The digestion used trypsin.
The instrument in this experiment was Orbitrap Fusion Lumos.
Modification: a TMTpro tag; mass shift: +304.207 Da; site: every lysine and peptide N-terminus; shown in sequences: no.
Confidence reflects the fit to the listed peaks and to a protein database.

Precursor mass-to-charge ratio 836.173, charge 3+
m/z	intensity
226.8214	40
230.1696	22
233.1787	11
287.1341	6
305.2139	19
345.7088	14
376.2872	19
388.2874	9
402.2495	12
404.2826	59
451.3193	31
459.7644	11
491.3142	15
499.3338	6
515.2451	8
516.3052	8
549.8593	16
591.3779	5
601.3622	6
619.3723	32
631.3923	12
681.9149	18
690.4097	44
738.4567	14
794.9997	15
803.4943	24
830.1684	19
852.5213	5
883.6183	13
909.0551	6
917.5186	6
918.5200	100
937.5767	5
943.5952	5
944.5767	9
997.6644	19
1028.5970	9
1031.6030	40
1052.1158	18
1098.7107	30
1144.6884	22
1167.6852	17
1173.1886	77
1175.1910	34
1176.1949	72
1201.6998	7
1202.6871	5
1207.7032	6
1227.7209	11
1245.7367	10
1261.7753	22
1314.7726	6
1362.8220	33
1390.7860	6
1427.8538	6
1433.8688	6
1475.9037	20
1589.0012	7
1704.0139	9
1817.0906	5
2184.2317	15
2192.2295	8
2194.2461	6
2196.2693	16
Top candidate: VSQALDILTYTNKK - very strong, 99%
Elemental formula: C95[13C]21H195N21[15N]6O32; Calculated mass: 2505.4988 Da; Intensity explained: 63%; Bond coverage: 13 of 13; Order taken from the database: none
Fragment assignments: 451.3193: y(1) | 883.6183: y(2) | 997.6644: y(3) | 499.3338: y(3)^2 | 1098.7107: y(4) | 549.8593: y(4)^2 | 1261.7753: y(5) | 631.3923: y(5)^2 | 1362.8220: y(6) | 681.9149: y(6)^2 | 1475.9037: y(7) | 738.4567: y(7)^2 | 1589.0012: y(8) | 794.9997: y(8)^2 | 1704.0139: y(9) | 1817.0906: y(10) | 909.0551: y(10)^2 | 944.5767: y(11)^2 | 1052.1158: y(13)^2 | 404.2826: b(1) | 491.3142: b(2) | 619.3723: b(3) | 690.4097: b(4) | 803.4943: b(5) | 918.5200: b(6) | 1031.6030: b(7) | 1144.6884: b(8) | 1245.7367: b(9) | 1028.5970: b(13)^2 | 601.3622: b(3)-H2O | 1227.7209: b(9)-H2O | 1390.7860: b(10)-H2O | 376.2872: a(1) | 591.3779: a(3) | 830.1684: precursor-H2O^3 | 287.1341: int. SQA | 305.2139: tag ion